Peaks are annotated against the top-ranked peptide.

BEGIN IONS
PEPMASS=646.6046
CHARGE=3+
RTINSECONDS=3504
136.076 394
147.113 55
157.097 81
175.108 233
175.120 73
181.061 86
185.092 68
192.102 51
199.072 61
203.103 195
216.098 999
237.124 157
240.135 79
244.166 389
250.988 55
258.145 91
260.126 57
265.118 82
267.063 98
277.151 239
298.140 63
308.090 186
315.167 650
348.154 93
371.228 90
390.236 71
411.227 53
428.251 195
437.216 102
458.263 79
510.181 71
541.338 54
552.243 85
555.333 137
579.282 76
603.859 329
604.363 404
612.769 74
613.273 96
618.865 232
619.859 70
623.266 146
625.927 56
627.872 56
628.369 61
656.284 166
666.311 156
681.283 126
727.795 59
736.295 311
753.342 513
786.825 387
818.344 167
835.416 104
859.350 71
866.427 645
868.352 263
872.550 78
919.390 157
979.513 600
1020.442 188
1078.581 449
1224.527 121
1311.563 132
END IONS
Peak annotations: {"175.120": "y1", "437.216": "y3", "552.243": "y4", "681.283": "y5", "818.344": "y6", "919.390": "y7", "1020.442": "y8", "1224.527": "y10", "612.769": "y10^2", "1311.563": "y11", "656.284": "y11^2", "736.295": "y12^2", "786.825": "y13^2", "868.352": "y14^2", "203.103": "b2", "727.795": "y12-NH3^2", "859.350": "y14-H2O^2", "185.092": "b2-H2O", "348.154": "b3-H2O", "175.108": "a2", "136.076": "immonium Y", "613.273": "y10^2 M+1"}
Likeliest peptide: TTYTC(cam)SGFTTHEDFDR
Probability: 0.99
Modified residues: carbamidomethylation on C5 | Theoretical neutral mass: 1936.7898 Da | Mass error: +1.1 ppm | Intensity explained: 30% | Cleavages seen: 12 of 15 | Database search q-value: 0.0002 | Species: Ixodes scapularis | Residues whose order the peaks leave open: G7-F8, F14-D15
Probable second peptide in the scan: SQVILSSGYDPK [z=2] - y1 147.113, b2 216.098, y2 244.166, b3 315.167, b4 428.251, b5 541.338, y5 579.282, b6 628.369, y6 666.311, y7 753.342, y8 866.427, y9 979.513, y10 1078.581

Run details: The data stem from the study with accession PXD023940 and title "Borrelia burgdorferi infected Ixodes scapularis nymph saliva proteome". Enzyme used for proteolysis: trypsin. Acquisition instrument: Q Exactive.